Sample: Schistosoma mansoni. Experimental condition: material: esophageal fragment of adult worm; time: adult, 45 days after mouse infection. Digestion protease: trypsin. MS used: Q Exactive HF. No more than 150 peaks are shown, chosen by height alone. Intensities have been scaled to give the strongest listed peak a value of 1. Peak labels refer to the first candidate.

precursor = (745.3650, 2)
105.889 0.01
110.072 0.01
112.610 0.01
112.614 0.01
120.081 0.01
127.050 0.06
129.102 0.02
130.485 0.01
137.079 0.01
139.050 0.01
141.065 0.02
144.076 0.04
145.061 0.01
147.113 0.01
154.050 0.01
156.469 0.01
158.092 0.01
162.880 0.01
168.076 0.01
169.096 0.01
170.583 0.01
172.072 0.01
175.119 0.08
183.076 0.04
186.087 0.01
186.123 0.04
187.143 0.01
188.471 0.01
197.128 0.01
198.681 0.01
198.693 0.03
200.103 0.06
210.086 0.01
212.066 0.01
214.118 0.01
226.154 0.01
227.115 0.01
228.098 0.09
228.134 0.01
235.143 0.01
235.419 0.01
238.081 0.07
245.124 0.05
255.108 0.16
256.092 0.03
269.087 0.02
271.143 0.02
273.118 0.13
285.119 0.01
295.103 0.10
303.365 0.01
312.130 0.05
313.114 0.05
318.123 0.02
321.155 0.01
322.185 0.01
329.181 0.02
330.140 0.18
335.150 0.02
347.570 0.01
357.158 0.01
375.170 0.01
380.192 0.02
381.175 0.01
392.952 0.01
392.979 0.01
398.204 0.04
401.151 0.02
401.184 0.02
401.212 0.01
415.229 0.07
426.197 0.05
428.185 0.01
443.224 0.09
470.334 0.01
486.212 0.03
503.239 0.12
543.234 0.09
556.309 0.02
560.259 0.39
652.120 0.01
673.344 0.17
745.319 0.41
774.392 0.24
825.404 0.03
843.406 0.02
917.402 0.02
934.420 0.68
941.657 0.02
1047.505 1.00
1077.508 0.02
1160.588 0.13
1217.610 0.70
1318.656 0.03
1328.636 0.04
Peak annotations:
1047.505: y9
1217.610: y11
934.420: y8
560.259: y5
774.392: y7
330.140: b3
673.344: y6
255.108: b2-H2O
273.118: b2
1160.588: y10
503.239: y4
443.224: b4
543.234: y5-NH3
175.119: y1
415.229: a4
313.114: b3-NH3
426.197: b4-NH3
312.130: b3-H2O
245.124: a2
144.076: a1
486.212: y4-NH3
256.092: b2-NH3
1318.656: y12
318.123: y2-NH3
335.150: y2
556.309: b5
917.402: y8-NH3
172.072: b1
169.096: int. PA
375.170: int. IC[Carbamidomethyl]T
158.092: y1-NH3
357.158: int. IC[Carbamidomethyl]T-H2O
Interpretation: [Carbamidomethyl]-NTGIIC[Carbamidomethyl]TIGPAC[Carbamidomethyl]R [85%]
Mods: carbamidomethylation on the N-terminus, carbamidomethylation on C6 and carbamidomethylation on C12 | Chemical formula: C60H104N20O20S2 | Matched intensity: 74% | Source protein: Pyruvate kinase (A0A3Q0KH21) | Location: 59-71 | Protein's organism: Schistosoma mansoni | Neutral mass: 1488.715 Da